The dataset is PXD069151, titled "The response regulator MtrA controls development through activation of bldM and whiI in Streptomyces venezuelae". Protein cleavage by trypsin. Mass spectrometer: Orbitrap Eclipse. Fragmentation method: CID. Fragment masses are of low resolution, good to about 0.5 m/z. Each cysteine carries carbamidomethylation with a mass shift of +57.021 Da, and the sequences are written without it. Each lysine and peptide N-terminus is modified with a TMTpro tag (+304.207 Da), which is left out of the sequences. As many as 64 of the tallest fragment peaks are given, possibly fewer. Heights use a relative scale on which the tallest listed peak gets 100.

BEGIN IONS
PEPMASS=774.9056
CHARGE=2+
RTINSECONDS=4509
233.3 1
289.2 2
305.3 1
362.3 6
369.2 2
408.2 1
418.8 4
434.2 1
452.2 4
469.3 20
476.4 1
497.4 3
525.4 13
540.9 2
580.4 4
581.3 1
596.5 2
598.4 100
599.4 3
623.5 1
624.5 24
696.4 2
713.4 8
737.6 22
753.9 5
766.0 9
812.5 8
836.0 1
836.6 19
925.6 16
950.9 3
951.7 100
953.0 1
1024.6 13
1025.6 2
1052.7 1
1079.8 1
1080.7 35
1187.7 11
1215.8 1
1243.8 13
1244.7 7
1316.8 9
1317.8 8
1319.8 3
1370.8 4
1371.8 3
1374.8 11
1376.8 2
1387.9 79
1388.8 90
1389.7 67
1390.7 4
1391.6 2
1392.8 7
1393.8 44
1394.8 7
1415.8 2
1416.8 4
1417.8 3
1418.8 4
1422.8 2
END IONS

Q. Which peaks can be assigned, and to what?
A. 469.3 [y3+ +YMR]; 598.4 [y4+ +E]; 713.4 [y5+ +D]; 812.5 [y6+ +V]; 925.6 [y7+ +L]; 1024.6 [y8+ +V]; 1187.7 [y9+ +Y]; 362.3 [b1+ +G]; 525.4 [b2+ +Y]; 624.5 [b3+ +V]; 737.6 [b4+ +L]; 836.6 [b5+ +V]; 951.7 [b6+ +D]; 1080.7 [b7+ +E]; 1243.8 [b8+ +Y]; 1374.8 [b9+ +M]; 289.2 [y2-NH3+]; 452.2 [y3-NH3+]; 580.4 [y4-H2O+]; 696.4 [y5-NH3+]; 497.4 [a2+]; 596.5 [a3+]; 766.0 [precursor-H2O++]; 599.4 [y4+ M+1]; 1025.6 [y8+ M+1]; 1244.7 [b8+ M+1]

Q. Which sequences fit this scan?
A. GYVLVDEYMR [secure, 99%]

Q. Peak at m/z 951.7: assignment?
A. The ion b6+ accounts for m/z 951.7: the first 6 residues (GYVLVD), charge 1+.

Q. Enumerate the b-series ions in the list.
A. b1, b2, b3, b4, b5, b6, b7, b8 and b9.

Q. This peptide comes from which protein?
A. Dihydrolipoyl dehydrogenase (lpdA, A0A5P2AX68), residues 286 to 295.